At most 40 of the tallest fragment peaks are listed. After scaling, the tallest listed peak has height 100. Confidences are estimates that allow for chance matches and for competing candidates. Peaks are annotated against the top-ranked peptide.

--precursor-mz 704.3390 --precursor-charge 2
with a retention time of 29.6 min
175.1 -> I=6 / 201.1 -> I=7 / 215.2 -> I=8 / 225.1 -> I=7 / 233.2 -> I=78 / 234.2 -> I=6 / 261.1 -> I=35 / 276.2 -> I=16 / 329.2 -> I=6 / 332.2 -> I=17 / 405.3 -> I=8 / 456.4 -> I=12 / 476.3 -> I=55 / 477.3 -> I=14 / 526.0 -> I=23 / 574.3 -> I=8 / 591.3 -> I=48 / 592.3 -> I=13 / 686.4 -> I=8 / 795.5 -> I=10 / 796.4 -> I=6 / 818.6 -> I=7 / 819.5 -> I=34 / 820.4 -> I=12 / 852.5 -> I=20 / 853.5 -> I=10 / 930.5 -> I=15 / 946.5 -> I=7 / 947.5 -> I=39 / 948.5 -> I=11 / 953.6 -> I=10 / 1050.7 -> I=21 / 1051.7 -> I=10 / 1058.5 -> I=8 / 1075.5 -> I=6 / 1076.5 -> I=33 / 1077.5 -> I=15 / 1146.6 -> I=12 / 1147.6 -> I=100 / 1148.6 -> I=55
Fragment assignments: [(175.1, "y1+"), (276.2, "y2+"), (405.3, "y3+"), (476.3, "y4+"), (591.3, "y5+"), (819.5, "y7+"), (947.5, "y8+"), (1076.5, "y9+"), (1147.6, "y10+"), (261.1, "b2+"), (332.2, "b3+"), (930.5, "y8-NH3+"), (1058.5, "y9-H2O+"), (233.2, "a2+"), (574.3, "y5-NH3+ or y10++"), (477.3, "y4+ isotope"), (592.3, "y5+ isotope"), (820.4, "y7+ isotope"), (948.5, "y8+ isotope"), (1077.5, "y9+ isotope"), (1148.6, "y10+ isotope")]
Match: FIAEQDLN[Deamidated]AETR
Reliability: very high, 99%
Other candidates: nothing close
Modified residues: deamidation on N8
Molecular formula: C60H94N16O23
Calculated monoisotopic mass: 1406.6678 Da
Precursor error: -3.1 ppm
Cleavages seen: 9 of 11
Observed mass: 1406.663 Da

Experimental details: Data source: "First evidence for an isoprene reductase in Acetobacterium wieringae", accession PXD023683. Sample conditions: organism: enrichment culture (Acetobacterium wieringae and Comamonas sp.); material: cells; medium: H2/bicarbonate minimal medium; treatment: isoprene; time: 10 days. The protease here was trypsin. Tandem mass spectra were obtained on Orbitrap Fusion Lumos by means of HCD fragmentation. Fragment tolerance: 0.5 m/z.